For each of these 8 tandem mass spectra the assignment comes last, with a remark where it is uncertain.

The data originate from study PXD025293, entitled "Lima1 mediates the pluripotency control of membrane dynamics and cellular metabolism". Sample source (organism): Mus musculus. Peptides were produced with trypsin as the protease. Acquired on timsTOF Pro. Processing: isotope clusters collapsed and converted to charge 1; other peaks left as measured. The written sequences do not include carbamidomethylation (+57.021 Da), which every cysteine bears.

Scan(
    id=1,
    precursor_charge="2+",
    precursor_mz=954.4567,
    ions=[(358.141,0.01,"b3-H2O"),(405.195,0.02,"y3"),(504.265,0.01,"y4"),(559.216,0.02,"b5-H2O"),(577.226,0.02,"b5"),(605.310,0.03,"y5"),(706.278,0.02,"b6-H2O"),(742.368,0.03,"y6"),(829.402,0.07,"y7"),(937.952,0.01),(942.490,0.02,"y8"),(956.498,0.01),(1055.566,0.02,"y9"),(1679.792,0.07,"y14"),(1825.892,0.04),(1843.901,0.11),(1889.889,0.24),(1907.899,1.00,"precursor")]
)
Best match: EVM(ox)NSFELLSHTVEEK
Estimated probability: 99%
Cleavages seen: 9 of 15; Stretches of unproven order: E1-V2, M3-S5, F6-E7, E14-K16

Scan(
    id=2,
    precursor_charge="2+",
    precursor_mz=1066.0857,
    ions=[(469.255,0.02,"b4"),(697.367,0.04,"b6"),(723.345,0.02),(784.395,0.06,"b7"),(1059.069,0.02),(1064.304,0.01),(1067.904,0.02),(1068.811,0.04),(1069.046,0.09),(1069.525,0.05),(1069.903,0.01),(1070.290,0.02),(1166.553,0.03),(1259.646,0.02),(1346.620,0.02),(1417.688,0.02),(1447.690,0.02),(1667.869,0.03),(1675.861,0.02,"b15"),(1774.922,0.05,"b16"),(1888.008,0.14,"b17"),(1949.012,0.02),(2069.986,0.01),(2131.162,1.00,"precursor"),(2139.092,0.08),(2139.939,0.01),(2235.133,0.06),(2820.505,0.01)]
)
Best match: LAFHDISPQAPTHFLVIPK
Estimated probability: 90%
Cleavages seen: 6 of 18; Stretches of unproven order: L1-H4, D5-I6, P8-L15, P18-K19

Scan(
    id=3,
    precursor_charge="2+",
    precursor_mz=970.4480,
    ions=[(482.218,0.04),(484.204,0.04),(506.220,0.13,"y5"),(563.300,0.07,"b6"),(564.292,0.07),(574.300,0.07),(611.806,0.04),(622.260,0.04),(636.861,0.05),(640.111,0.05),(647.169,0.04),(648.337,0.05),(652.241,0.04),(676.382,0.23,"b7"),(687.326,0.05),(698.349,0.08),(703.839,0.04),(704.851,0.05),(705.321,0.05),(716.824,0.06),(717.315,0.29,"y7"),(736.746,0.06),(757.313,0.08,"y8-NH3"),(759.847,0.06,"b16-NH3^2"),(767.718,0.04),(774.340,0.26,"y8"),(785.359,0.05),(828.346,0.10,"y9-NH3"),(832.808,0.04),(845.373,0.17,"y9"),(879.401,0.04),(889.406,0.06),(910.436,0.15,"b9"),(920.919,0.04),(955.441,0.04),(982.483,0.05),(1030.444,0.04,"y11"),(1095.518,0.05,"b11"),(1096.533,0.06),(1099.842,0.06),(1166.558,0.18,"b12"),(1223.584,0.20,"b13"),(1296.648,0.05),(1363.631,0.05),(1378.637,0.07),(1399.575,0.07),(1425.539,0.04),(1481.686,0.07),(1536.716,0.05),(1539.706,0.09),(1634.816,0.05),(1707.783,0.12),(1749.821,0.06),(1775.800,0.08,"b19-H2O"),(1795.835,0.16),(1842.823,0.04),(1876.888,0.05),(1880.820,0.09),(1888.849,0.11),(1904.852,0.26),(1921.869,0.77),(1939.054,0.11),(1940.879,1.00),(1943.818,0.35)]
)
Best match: HTGPGILSM(ox)ANAGPNTNGSQ
Estimated probability: 90%
Cleavages seen: 7 of 19; Stretches of unproven order: H1-I6, S8-M9, A10-N11, P14-N15, T16-Q20

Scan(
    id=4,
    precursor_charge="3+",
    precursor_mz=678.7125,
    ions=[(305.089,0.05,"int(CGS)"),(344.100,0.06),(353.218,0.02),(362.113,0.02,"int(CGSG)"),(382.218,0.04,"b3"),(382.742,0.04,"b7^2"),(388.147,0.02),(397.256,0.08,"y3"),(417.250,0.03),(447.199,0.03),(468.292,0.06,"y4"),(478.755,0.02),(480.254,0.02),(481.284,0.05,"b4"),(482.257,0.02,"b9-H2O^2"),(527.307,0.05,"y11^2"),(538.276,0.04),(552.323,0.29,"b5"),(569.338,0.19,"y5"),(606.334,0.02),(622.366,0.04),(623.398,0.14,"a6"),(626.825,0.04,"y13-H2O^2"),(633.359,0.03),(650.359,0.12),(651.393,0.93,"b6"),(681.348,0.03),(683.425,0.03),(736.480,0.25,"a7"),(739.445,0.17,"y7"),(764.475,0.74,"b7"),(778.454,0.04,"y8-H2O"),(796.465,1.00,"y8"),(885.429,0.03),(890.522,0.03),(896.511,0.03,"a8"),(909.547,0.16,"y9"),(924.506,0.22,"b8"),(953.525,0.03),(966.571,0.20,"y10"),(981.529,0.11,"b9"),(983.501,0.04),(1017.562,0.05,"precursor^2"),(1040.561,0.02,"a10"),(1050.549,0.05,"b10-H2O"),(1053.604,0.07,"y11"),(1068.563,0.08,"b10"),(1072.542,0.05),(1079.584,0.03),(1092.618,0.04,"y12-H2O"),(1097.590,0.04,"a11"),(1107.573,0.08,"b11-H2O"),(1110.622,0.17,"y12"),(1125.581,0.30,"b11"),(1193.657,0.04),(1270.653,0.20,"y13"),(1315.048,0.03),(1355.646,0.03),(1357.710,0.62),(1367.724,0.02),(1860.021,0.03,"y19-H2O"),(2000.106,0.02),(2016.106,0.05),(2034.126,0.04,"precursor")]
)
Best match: RPQVAVICGSGLGGLTAHLK
Estimated probability: 99%
Cleavages seen: 14 of 19; Stretches of unproven order: R1-Q3, G14-L15, H18-K20

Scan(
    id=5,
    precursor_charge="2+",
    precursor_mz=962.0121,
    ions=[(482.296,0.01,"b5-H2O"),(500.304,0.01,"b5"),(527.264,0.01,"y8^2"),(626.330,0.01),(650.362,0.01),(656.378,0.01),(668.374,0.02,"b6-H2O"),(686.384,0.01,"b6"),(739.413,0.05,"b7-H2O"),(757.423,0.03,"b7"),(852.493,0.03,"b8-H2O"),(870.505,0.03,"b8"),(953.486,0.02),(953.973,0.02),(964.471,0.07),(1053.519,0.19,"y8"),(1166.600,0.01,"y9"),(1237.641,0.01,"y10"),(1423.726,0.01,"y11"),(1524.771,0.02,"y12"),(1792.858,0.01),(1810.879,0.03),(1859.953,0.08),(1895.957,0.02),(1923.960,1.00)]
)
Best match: ALTITWALPPQQQHYR
Estimated probability: 90%
Cleavages seen: 5 of 15; Stretches of unproven order: A1-I4, P9-R16

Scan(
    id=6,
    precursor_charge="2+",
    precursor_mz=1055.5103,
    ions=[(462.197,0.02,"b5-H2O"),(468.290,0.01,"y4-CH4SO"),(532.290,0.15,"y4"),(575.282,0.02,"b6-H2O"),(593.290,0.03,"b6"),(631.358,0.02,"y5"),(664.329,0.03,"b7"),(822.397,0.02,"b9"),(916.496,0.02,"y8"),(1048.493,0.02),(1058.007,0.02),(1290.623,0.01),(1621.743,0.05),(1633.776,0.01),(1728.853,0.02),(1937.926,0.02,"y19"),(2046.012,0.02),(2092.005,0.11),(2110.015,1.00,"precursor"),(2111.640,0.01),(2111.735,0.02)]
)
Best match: ATGSYIAGTNGNSN(deam)GLVPM(ox)LR
Estimated probability: 80%
Could also be: ATGSYIAGTN(deam)GNSNGLVPM(ox)LR (5%)
Localization is not certain.

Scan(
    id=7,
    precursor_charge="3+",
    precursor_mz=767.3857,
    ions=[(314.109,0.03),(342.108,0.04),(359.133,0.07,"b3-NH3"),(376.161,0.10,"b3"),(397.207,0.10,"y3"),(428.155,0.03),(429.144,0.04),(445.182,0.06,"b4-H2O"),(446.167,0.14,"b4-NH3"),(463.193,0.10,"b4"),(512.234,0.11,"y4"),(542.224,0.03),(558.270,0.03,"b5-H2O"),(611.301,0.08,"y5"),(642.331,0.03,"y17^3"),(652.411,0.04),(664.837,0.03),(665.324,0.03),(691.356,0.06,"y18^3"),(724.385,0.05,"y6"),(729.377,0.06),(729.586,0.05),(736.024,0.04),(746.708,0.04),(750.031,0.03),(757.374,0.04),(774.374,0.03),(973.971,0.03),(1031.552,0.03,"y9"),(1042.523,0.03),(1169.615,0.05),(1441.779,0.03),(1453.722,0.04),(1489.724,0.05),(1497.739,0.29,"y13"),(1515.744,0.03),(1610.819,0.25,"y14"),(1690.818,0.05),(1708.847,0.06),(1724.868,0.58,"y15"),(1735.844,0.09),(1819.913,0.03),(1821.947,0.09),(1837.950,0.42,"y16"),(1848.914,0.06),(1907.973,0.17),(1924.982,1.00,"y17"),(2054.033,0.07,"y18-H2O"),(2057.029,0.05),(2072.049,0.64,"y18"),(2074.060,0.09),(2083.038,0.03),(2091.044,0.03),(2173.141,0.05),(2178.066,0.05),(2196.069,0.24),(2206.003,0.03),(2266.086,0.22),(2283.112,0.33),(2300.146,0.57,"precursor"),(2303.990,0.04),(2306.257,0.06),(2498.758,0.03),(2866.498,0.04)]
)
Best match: NNFSLNLNTNHGHILVDYSK
Estimated probability: 99%
Cleavages seen: 11 of 19; Stretches of unproven order: N8-H11, G12-I14, Y18-K20

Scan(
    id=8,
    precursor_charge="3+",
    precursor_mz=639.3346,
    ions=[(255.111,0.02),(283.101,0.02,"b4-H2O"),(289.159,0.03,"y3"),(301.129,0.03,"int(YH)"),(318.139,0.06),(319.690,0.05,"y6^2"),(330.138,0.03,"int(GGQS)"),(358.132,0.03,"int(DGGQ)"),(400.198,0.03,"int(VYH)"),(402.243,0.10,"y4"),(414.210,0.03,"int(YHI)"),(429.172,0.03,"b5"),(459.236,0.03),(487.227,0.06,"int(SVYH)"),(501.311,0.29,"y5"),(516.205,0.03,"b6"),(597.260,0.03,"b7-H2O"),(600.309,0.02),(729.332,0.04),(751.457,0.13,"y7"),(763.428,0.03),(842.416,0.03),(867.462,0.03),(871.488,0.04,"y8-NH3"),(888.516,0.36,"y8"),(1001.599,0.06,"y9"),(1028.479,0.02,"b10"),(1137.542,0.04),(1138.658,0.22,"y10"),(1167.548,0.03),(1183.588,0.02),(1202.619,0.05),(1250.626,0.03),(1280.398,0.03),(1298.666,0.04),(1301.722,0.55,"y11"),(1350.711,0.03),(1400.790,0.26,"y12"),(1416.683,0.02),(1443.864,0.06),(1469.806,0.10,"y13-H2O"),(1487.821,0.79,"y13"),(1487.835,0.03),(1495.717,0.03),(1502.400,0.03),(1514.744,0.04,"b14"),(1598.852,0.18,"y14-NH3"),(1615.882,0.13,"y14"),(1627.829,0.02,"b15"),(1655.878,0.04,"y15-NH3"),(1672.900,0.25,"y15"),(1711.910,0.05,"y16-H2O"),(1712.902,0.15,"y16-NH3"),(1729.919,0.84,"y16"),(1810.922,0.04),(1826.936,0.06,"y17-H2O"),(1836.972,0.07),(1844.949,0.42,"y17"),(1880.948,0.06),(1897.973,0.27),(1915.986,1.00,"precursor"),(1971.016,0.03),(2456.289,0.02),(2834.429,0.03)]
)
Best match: ADGGQSVYHIHLHVLGGR
Estimated probability: 99%
Cleavages seen: 15 of 17; Stretches of unproven order: G16-R18